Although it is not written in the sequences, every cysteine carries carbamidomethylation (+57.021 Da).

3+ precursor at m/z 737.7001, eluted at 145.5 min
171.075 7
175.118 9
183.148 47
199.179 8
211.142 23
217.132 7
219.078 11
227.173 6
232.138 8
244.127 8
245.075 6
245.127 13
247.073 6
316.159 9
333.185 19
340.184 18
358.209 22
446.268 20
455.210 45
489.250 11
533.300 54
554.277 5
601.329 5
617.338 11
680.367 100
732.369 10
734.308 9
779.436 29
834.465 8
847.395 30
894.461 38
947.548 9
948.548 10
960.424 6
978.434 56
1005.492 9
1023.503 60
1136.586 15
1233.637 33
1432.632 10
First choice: DMDKPFLMPIEDVFSITGR
Confidence in the match: 99%
Mods: none | Elemental formula: C99H155N23O30S2 | Share of listed intensity explained: 91% | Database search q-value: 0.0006 | Order not fixed by the main ion series: D1-M2, D3-F6
Interpreted peaks: [(175.118, "y(1) +R"), (232.138, "y(2) +G"), (333.185, "y(3) +T"), (446.268, "y(4) +I"), (533.300, "y(5) +S"), (680.367, "y(6) +F"), (779.436, "y(7) +V"), (894.461, "y(8) +D"), (1023.503, "y(9) +E"), (1136.586, "y(10) +I"), (1233.637, "y(11) +P"), (247.073, "b(2) +DM"), (734.308, "b(6)"), (847.395, "b(7) +L"), (978.434, "b(8) +M"), (1432.632, "b(12)"), (316.159, "y(3)-NH3"), (1005.492, "y(9)-H2O"), (960.424, "b(8)-H2O"), (219.078, "a(2)"), (183.148, "internal PI-CO"), (211.142, "internal PI"), (217.132, "internal PF-CO"), (244.127, "internal DK"), (245.075, "internal ED"), (245.127, "internal PF"), (340.184, "internal PIE"), (358.209, "internal PFL"), (455.210, "internal PIED"), (489.250, "internal PFLM"), (554.277, "internal PIEDV")]

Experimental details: Peptides were generated by digestion with trypsin. MS instrument: Q Exactive.